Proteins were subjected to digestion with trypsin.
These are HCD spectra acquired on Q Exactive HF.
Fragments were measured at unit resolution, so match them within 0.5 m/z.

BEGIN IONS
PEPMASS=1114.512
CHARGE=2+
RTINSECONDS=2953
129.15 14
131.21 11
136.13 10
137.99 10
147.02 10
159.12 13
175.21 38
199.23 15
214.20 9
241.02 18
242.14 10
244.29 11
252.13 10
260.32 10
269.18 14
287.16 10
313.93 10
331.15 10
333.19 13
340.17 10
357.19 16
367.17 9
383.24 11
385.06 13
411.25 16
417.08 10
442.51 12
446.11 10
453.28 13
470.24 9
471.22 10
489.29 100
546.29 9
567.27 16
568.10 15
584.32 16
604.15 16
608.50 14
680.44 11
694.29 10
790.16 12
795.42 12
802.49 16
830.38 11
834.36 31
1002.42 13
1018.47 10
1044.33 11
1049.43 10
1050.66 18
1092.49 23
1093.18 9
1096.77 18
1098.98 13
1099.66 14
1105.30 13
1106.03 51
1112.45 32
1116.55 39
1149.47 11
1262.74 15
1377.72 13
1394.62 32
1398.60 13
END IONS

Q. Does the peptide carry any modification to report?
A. Nope.

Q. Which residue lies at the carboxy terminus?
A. That is arginine (R).

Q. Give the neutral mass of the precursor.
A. That works out to 2227.009 Da: (m/z − 1.00728) × 2.

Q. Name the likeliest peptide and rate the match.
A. REALNVFGNDYDTEDGTGVR, 99%

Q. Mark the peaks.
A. [(129.15, "a1"), (136.13, "imm. Y"), (175.21, "y1"), (269.18, "b2-NH3"), (331.15, "y3"), (340.17, "b3-NH3"), (357.19, "b3"), (453.28, "b4-NH3"), (470.24, "b4"), (471.22, "y5-H2O"), (489.29, "y5"), (567.27, "b5-NH3"), (584.32, "b5"), (802.49, "a7"), (830.38, "b7"), (834.36, "y8"), (1112.45, "y10"), (1116.55, "b10"), (1394.62, "b12"), (1398.60, "y13")]

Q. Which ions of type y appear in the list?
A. y1, y3, y5, y8, y10 and y13.

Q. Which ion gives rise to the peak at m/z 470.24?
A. It is b4 at m/z 470.24: the first 4 residues (REAL), charge 1+.